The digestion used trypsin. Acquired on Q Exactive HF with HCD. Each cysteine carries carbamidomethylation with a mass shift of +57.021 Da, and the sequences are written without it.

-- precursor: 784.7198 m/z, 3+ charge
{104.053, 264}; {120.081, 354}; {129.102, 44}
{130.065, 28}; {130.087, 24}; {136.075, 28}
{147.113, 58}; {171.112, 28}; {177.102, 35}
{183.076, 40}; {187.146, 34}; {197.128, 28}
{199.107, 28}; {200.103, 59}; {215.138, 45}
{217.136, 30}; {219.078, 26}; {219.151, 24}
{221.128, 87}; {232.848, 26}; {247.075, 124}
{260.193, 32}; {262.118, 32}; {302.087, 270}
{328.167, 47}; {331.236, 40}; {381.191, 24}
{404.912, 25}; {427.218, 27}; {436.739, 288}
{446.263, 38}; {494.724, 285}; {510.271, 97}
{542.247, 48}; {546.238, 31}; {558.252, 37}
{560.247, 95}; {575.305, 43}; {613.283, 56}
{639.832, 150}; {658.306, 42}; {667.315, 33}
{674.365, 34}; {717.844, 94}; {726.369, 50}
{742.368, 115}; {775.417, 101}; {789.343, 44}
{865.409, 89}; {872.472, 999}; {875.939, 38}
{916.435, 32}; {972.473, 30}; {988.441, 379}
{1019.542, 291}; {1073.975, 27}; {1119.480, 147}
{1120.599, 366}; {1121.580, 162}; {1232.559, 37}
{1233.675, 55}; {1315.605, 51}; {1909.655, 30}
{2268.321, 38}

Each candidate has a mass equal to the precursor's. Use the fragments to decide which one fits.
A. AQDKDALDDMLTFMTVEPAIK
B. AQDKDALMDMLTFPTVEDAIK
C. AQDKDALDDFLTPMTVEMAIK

Answer: B, AQDKDALMDMLTFPTVEDAIK.

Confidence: secure
Marked peaks: imm(M) (104.053), imm(F) (120.081), y(1)-H2O (129.102), y(1)-NH3 (130.087), y(1) (147.113), PT-CO internal (171.112), b(2)-NH3 (183.076), LT-H2O internal (197.128), PT internal (199.107), b(2) (200.103), LT internal (215.138), MD-CO internal (219.078), MD internal (247.075), y(2) (260.193), y(3) (331.236), PTVE internal (427.218), y(8)++ (436.739), y(4) (446.263), b(9)++ (494.724), y(9)++ (510.271), PTVED internal (542.247), b(5) (558.252), b(10)++ (560.247), y(5) (575.305), PTVEDA internal (613.283), b(12)-H2O++ (658.306), b(12)++ (667.315), y(6) (674.365), b(7) (742.368), y(7) (775.417), y(8) (872.472), b(9) (988.441), y(9) (1019.542), b(10) (1119.480), y(10) (1120.599), b(11) (1232.559), y(11) (1233.675), b(12)-H2O (1315.605)